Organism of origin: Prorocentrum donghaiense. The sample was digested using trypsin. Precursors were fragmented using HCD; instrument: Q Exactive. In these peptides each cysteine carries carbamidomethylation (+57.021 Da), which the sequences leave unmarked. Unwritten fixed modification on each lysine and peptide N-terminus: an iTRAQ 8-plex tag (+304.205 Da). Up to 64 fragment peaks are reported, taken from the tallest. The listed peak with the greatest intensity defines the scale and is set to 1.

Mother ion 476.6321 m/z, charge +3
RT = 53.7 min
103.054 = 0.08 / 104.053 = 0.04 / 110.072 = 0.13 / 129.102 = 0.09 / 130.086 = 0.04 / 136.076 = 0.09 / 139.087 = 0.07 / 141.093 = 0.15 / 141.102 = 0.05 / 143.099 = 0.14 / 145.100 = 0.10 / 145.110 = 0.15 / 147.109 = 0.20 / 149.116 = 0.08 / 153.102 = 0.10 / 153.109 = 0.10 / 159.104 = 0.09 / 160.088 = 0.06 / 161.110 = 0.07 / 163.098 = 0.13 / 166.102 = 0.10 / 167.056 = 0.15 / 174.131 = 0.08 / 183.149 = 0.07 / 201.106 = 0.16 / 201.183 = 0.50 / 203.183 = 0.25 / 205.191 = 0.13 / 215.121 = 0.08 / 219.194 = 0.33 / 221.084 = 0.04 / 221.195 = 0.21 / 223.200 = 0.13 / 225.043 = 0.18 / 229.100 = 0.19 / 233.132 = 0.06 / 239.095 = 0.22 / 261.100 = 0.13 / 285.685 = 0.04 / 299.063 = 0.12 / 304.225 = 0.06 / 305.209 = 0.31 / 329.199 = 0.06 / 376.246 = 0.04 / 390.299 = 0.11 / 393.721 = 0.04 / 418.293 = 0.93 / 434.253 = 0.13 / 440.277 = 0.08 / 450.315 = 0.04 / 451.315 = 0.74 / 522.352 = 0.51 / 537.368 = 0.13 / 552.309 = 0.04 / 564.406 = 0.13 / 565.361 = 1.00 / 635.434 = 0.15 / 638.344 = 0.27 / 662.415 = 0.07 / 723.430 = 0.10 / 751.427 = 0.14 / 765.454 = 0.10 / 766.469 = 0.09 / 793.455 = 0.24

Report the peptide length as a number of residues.
It contains 7 residues.

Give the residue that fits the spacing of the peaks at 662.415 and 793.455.
The separation is 131.040, consistent with methionine (M) at residue mass 131.040.

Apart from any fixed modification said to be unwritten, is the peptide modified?
Modifications to report: none.

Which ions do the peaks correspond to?
104.05 immonium M
305.21 tag ion
390.30 a(1)
418.29 b(1)
451.32 y(1)
522.35 y(2)
537.37 a(2)
565.36 b(2)
635.43 y(3)
662.42 b(3)
765.45 a(4)
766.47 y(4)
793.46 b(4)

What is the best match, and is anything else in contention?
LFPMIAK
Est. probability: 0.99
Not ruled out: none

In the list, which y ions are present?
y1, y2, y3 and y4.

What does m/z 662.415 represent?
The ion at m/z 662.415 is b(3), corresponding to the first 3 residues (LFP), charge 1+.

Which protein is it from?
Polyadenylate-binding protein (PCOR1329_LOCUS56754, A0ABN9VCB6, Prorocentrum cordatum), residues 584 to 590.